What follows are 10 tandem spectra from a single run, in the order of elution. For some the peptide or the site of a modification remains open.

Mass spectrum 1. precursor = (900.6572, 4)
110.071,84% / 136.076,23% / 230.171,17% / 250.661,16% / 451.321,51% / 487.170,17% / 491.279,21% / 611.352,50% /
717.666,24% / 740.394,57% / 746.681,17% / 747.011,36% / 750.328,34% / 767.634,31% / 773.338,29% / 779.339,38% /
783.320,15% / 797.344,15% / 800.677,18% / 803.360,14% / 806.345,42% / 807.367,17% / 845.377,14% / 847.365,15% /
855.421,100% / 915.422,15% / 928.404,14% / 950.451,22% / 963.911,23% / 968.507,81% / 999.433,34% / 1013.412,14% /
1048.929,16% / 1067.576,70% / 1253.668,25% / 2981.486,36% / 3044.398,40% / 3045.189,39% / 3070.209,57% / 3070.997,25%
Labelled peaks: 451.321 is y1 +K(tmtpro) | 611.352 is y2 +C(cam) | 740.394 is y3 +E | 855.421 is y4 +D | 968.507 is y5 +I | 1067.576 is y6 +V | 1253.668 is y8 +SV | 928.404 is b12-H3PO4 2+ | 963.911 is b13-H3PO4 2+ | 999.433 is b14-H3PO4 2+ | 110.071 is immonium H | 136.076 is immonium Y
Leading candidate: (tmtpro)-NHRES(ph)NS(ph)NQC(cam)VYAAHNSVVIDEC(cam)K(tmtpro) [uncertain, 50%]; or (tmtpro)-NHRESNS(ph)NQC(cam)VY(ph)AAHNSVVIDEC(cam)K(tmtpro) [outside chance, 20%]; or (tmtpro)-NHRES(ph)NSNQC(cam)VY(ph)AAHNSVVIDEC(cam)K(tmtpro) [outside chance, 20%]
Same sequence; the site is what is uncertain.
Neutral mass: 3598.600 Da

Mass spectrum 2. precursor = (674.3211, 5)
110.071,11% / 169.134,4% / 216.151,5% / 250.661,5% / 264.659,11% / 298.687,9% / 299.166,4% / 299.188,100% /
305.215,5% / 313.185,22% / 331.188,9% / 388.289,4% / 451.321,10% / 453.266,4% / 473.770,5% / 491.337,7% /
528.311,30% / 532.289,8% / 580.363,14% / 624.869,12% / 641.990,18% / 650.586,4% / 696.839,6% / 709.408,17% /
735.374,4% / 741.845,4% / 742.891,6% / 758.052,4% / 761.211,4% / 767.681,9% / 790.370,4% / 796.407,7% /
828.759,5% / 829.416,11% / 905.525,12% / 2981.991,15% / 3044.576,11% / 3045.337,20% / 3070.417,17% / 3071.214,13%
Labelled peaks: 451.321 is y1 +K(tmtpro) | 580.363 is y2 +E | 709.408 is y3 +E | 905.525 is y5 +PV | 453.266 is y5 2+ | 110.071 is immonium H | 305.215 is intact tag
Leading candidate: (tmtpro)-M(ox)AS(ph)PPPSGPPSAAHTPFHQS(ph)PVEEK(tmtpro) [outside chance, 25%]; or (tmtpro)-M(ox)ASPPPSGPPSAAHT(ph)PFHQS(ph)PVEEK(tmtpro) [outside chance, 10%]; or (tmtpro)-M(ox)AS(ph)PPPSGPPSAAHT(ph)PFHQSPVEEK(tmtpro) [outside chance, 5%]; or (tmtpro)-M(ox)ASPPPS(ph)GPPSAAHTPFHQS(ph)PVEEK(tmtpro) [outside chance, 5%]; or another sequence or form [uncertain, 55%]
Same sequence; the site is what is uncertain.
Neutral mass: 3366.569 Da

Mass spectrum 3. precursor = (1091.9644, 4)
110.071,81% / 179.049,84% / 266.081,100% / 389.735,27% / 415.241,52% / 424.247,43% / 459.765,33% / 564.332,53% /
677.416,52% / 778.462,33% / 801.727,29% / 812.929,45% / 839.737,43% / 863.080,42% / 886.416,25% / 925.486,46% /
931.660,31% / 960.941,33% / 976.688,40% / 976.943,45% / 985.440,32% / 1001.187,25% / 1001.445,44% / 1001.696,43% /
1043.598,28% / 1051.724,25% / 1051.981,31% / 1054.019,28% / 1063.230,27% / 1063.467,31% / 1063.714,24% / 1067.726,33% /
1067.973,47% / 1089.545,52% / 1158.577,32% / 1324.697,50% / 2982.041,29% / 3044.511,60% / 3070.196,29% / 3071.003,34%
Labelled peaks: 179.049 is y1 +C(cam) | 266.081 is y2 +S | 564.332 is b3 +(tmtpro)-TAS | 677.416 is b4 +L | 778.462 is b5 +T | 1324.697 is b11 | 812.929 is b14 2+ +GSR | 925.486 is b16 2+ +PQ | 1054.019 is b18 2+ +PC(cam) | 1089.545 is b19 2+ +A | 839.737 is b22 3+ +HSD | 110.071 is immonium H
Leading candidate: (tmtpro)-TASLTSASSVDGSRPQPC(cam)AHSDS(ph)SEGM(ox)GQVNHTMEVSC(cam) [outside chance, 20%]; or (tmtpro)-TASLTSASSVDGSRPQPC(cam)AHSDSS(ph)EGM(ox)GQVNHTMEVSC(cam) [outside chance, 20%]; or (tmtpro)-TASLTSASSVDGSRPQPC(cam)AHS(ph)DSSEGM(ox)GQVNHTMEVSC(cam) [outside chance, 20%]; or (tmtpro)-TASLTSASSVDGSRPQPC(cam)AHS(ph)DSSEGMGQVNHTM(ox)EVSC(cam) [outside chance, 15%]; or another sequence or form [outside chance, 25%]
Same sequence; the site is what is uncertain.
Neutral mass: 4363.828 Da

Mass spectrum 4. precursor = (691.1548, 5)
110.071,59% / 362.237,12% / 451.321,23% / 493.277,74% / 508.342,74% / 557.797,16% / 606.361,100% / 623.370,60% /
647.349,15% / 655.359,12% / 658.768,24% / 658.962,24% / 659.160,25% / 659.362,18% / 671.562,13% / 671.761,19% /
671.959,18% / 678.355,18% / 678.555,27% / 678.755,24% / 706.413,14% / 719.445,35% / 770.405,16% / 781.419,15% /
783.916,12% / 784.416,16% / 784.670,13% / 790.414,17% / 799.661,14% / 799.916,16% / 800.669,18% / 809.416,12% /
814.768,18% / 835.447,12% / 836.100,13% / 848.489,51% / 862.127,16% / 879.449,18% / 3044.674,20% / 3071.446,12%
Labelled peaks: 451.321 is y1 +K(tmtpro) | 508.342 is y2 +G | 623.370 is y3 +D | 770.405 is y4 +M(ox) | 362.237 is b1 +(tmtpro)-G | 493.277 is b2 +M | 606.361 is b3 +I | 719.445 is b4 +I | 848.489 is b5 +E | 557.797 is b7 2+ +HE | 835.447 is y5-CH4SO | 671.562 is p-H3PO4 5+ | 678.355 is p-CH4SO 5+ | 110.071 is immonium H | 671.761 is p-H3PO4 5+ iso1 | 671.959 is p-H3PO4 5+ iso2 | 678.555 is p-CH4SO 5+ iso1 | 678.755 is p-CH4SO 5+ iso2
Leading candidate: (tmtpro)-GMIIEHEGDRPAS(ph)K(tmtpro)TEIEM(ox)DGK(tmtpro) [uncertain, 60%]; or (tmtpro)-GMIIEHEGDRPASK(tmtpro)T(ph)EIEM(ox)DGK(tmtpro) [outside chance, 30%]
Same sequence; the site is what is uncertain.
Neutral mass: 3450.738 Da

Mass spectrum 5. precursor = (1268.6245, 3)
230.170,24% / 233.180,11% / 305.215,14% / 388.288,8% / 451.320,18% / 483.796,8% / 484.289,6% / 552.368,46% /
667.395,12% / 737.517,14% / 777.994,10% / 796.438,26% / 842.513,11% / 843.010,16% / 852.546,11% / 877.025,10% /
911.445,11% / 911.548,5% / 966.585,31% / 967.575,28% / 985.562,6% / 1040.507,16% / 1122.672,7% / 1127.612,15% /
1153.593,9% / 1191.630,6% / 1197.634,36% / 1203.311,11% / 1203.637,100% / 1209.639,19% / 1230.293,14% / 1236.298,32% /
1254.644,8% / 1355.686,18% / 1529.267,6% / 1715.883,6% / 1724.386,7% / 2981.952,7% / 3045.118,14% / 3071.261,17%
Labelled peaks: 451.320 is y1 +K(tmtpro) | 552.368 is y2 +T | 667.395 is y3 +D | 796.438 is y4 +E | 1040.507 is y6 +ED | 1153.593 is y7 +I | 1254.644 is y8 +T | 1355.686 is y9 +T | 737.517 is b1 +(tmtpro)-K(tmtpro) | 966.585 is b3 +ND | 483.796 is b3 2+ | 1122.672 is b5 +GV | 777.994 is b6 2+ +K(tmtpro) | 842.513 is b7 2+ +E | 877.025 is b8-H3PO4 2+ | 305.215 is intact tag | 843.010 is b7 2+ iso1
Leading candidate: (tmtpro)-K(tmtpro)NDGVK(tmtpro)ES(ph)SES(ph)TNTTIEDEDTK(tmtpro) [uncertain, 40%]; or (tmtpro)-K(tmtpro)NDGVK(tmtpro)ES(ph)S(ph)ESTNTTIEDEDTK(tmtpro) [outside chance, 35%]; or (tmtpro)-K(tmtpro)NDGVK(tmtpro)ES(ph)SEST(ph)NTTIEDEDTK(tmtpro) [outside chance, 15%]
Same sequence; the site is what is uncertain.
Protein: Calcium/calmodulin-dependent protein kinase type II subunit alpha (Camk2a, P11798); Neutral mass: 3802.852 Da

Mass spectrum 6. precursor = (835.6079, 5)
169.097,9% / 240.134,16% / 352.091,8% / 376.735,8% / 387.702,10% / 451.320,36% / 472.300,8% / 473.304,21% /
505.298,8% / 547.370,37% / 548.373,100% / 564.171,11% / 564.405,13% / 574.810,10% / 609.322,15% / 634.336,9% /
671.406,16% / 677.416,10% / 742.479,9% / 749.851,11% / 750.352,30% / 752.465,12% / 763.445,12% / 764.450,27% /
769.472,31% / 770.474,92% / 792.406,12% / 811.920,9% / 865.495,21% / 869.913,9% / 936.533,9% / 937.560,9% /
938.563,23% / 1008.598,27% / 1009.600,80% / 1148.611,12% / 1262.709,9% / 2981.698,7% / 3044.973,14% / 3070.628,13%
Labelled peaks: 451.320 is y1 +K(tmtpro) | 564.405 is y2 +I | 505.298 is b2 +(tmtpro)-AE | 634.336 is b3 +E | 792.406 is b5 +TG
Leading candidate: (tmtpro)-AEETGM(ox)SSEDDGLPRS(ph)PPEM(ox)SLLHDVGPGTTIK(tmtpro) [outside chance, 20%]; or (tmtpro)-AEETGM(ox)S(ph)SEDDGLPRSPPEM(ox)SLLHDVGPGTTIK(tmtpro) [outside chance, 10%]; or (tmtpro)-AEETGM(ox)SSEDDGLPRSPPEM(ox)SLLHDVGPGTT(ph)IK(tmtpro) [outside chance, 10%]; or (tmtpro)-AEETGM(ox)SSEDDGLPRSPPEM(ox)SLLHDVGPGT(ph)TIK(tmtpro) [outside chance, 10%]; or another sequence or form [uncertain, 50%]
Same sequence; the site is what is uncertain.
Neutral mass: 4173.003 Da

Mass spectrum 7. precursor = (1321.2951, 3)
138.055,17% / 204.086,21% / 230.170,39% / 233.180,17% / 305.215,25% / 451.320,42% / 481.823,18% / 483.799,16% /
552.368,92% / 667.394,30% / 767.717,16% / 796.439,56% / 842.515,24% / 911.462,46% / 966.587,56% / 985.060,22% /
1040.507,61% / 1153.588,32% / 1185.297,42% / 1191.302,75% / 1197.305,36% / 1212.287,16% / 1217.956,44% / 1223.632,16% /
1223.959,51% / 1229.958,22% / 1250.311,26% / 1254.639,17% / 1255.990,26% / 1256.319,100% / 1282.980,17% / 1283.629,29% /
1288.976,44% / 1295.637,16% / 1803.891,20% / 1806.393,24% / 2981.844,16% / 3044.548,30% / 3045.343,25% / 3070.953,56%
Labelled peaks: 451.320 is y1 +K(tmtpro) | 552.368 is y2 +T | 667.394 is y3 +D | 796.439 is y4 +E | 911.462 is y5 +D | 1040.507 is y6 +E | 1153.588 is y7 +I | 1254.639 is y8 +T | 481.823 is b3-H3PO4 2+ | 305.215 is intact tag
Leading candidate: (tmtpro)-RK(tmtpro)S(ph)SSSVQLMESS(ph)ESTNTTIEDEDTK(tmtpro) [outside chance, 15%]; or (tmtpro)-RK(tmtpro)S(ph)SSSVQLMES(ph)SESTNTTIEDEDTK(tmtpro) [outside chance, 15%]; or (tmtpro)-RK(tmtpro)S(ph)SSSVQLMESSES(ph)TNTTIEDEDTK(tmtpro) [outside chance, 15%]; or (tmtpro)-RK(tmtpro)S(ph)SSSVQLMESSESTNT(ph)TIEDEDTK(tmtpro) [outside chance, 5%]; or another sequence or form [uncertain, 50%]
Same sequence; the site is what is uncertain.
Neutral mass: 3960.863 Da

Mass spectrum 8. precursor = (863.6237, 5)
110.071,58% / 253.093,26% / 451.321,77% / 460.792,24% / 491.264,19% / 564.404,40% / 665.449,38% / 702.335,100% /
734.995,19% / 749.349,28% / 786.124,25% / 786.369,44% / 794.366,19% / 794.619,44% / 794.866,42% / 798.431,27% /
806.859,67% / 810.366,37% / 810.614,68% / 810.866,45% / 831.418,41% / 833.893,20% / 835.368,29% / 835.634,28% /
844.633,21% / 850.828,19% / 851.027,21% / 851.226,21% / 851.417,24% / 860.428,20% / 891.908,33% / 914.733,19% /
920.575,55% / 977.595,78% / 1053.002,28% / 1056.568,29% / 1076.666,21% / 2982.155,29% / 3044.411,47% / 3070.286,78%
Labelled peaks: 451.321 is y1 +K(tmtpro) | 564.404 is y2 +I | 665.449 is y3 +T | 920.575 is y6 +PGT | 460.792 is y6 2+ | 977.595 is y7 +G | 1076.666 is y8 +V | 1056.568 is y17 2+ | 749.349 is b11 2+ | 806.859 is b12 2+ +D | 835.368 is b13 2+ +G | 891.908 is b14 2+ +L | 734.995 is b17 3+ +PRS(ph) | 1053.002 is b17-H3PO4 2+ | 850.828 is p-CH4SO 5+ | 253.093 is internal-HD | 110.071 is immonium H | 851.027 is p-CH4SO 5+ iso1 | 851.226 is p-CH4SO 5+ iso2
Leading candidate: (tmtpro)-RAEETGMSSEDDGLPRS(ph)PPEM(ox)SLLHDVGPGTTIK(tmtpro) [probable, 90%]
Bond coverage: 11 of 33; Protein: Capping protein inhibiting regulator of actin like (Cracdl, E9Q3M9); Neutral mass: 4313.082 Da

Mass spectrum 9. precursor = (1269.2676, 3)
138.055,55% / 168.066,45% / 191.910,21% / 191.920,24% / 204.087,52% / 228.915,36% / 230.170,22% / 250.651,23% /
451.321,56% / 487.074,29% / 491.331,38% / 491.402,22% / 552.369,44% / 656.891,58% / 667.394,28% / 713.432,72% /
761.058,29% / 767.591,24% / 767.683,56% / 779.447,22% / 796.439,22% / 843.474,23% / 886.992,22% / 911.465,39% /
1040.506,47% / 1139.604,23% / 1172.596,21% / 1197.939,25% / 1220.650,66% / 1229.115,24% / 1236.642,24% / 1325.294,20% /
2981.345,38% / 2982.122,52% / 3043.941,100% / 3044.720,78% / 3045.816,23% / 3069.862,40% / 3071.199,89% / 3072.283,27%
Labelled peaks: 451.321 is y1 +K(tmtpro) | 552.369 is y2 +T | 667.394 is y3 +D | 796.439 is y4 +E | 911.465 is y5 +D | 1040.506 is y6 +E | 656.891 is b7 2+ | 713.432 is b8 2+ +L | 843.474 is b10 2+ +ME | 886.992 is b11 2+ +S
Leading candidate: (tmtpro)-K(tmtpro)SSSSVQLMESSES(ph)TNTT(ph)IEDEDTK(tmtpro) [outside chance, 25%]; or (tmtpro)-K(tmtpro)SSSSVQLMESSESTNT(ph)T(ph)IEDEDTK(tmtpro) [outside chance, 10%]; or (tmtpro)-K(tmtpro)SSSSVQLMESSEST(ph)NTT(ph)IEDEDTK(tmtpro) [outside chance, 10%]; or (tmtpro)-K(tmtpro)SSSSVQLMESS(ph)ESTNTT(ph)IEDEDTK(tmtpro) [outside chance, 10%]; or another sequence or form [uncertain, 45%]
Same sequence; the site is what is uncertain.
Neutral mass: 3804.781 Da

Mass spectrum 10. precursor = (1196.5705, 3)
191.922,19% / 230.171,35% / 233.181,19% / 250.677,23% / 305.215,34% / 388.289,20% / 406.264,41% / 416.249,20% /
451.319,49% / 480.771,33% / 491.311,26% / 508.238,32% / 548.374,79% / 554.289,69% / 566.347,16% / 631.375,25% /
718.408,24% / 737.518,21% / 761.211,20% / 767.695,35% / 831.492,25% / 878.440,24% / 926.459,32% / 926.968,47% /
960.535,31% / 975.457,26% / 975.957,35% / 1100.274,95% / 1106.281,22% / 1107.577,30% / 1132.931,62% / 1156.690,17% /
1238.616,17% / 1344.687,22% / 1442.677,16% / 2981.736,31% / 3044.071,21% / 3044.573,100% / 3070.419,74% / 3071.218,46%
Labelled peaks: 451.319 is y1 +K(tmtpro) | 548.374 is y2 +P | 1442.677 is y10 | 975.457 is y15 2+ | 406.264 is b1 +(tmtpro)-T | 631.375 is b3 +PQ | 718.408 is b4 +S | 831.492 is b5 +L | 960.535 is b6 +E | 1107.577 is b7 +M(ox) | 1238.616 is b8 +M | 1344.687 is y10-H3PO4 | 508.238 is internal-PPPSE | 305.215 is intact tag | 975.957 is y15 2+ iso1
Leading candidate: (tmtpro)-TPQSLEM(ox)MAIESPPPSEPAAAEC(cam)QS(ph)PK(tmtpro) [probable, 90%]
Bond coverage: 11 of 26; Protein: Caskin-1 (Caskin1, Q6P9K8); Neutral mass: 3586.690 Da

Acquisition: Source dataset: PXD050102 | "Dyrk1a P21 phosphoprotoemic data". The sample was sourced from Mus musculus. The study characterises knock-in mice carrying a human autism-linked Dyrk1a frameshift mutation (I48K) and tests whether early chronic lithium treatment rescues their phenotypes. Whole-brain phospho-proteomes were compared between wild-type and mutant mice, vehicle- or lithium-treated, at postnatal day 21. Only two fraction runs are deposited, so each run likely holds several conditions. The sample: material: whole brain; time: postnatal day 21; extract: phosphopeptide immunoaffinity enrichment. Digested with trypsin. Recorded with HCD fragmentation (instrument: Orbitrap Fusion).